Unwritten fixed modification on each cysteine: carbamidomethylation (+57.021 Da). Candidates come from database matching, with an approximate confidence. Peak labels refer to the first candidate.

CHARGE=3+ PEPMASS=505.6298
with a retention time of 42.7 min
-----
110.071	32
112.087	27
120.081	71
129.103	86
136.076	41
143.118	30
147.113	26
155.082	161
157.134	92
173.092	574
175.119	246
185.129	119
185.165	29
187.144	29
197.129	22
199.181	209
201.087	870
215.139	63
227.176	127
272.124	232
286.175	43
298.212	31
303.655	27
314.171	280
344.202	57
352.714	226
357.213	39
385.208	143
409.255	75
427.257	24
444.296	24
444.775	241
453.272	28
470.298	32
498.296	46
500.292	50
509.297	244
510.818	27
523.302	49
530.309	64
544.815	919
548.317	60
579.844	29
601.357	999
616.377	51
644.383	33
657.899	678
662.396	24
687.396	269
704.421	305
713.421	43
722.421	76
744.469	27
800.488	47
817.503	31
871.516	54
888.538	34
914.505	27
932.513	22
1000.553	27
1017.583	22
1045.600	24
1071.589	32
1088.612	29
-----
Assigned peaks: [(112.087, "imm. R-NH3"), (136.076, "imm. Y"), (157.134, "internal LA-CO"), (173.092, "a(2)"), (175.119, "y(1)"), (185.129, "internal LA"), (199.181, "internal IL-CO"), (201.087, "b(2)"), (227.176, "internal IL"), (272.124, "internal AEA"), (286.175, "a(3)"), (298.212, "internal ILA"), (314.171, "b(3)"), (344.202, "y(5)-NH3++"), (352.714, "y(5)++"), (385.208, "internal LAEA"), (409.255, "y(6)++"), (427.257, "b(4)"), (444.775, "y(7)++"), (470.298, "a(5)"), (498.296, "b(5)"), (500.292, "y(8)-H2O++"), (509.297, "y(8)++"), (530.309, "internal PYIR"), (544.815, "y(9)++"), (601.357, "y(10)++"), (657.899, "y(11)++"), (687.396, "y(5)-NH3"), (704.421, "y(5)"), (713.421, "y(12)-H2O++"), (722.421, "y(12)++"), (817.503, "y(6)"), (871.516, "y(7)-NH3"), (888.538, "y(7)"), (1000.553, "y(8)-NH3"), (1017.583, "y(8)"), (1088.612, "y(9)")]
Top hit: AEILAEALPYIRR
Confidence: 0.99
Lower-ranked matches: none found
Mods: none
Elemental formula: C69H115N19O19
Precursor error: +3.9 ppm
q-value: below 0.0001
Neutral mass: 1513.868 Da
Stretches of unproven order: P9-R12

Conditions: Species sampled: Burkholderia sp. H5.7(2011). The protease used was trypsin. The instrument used was Q Exactive.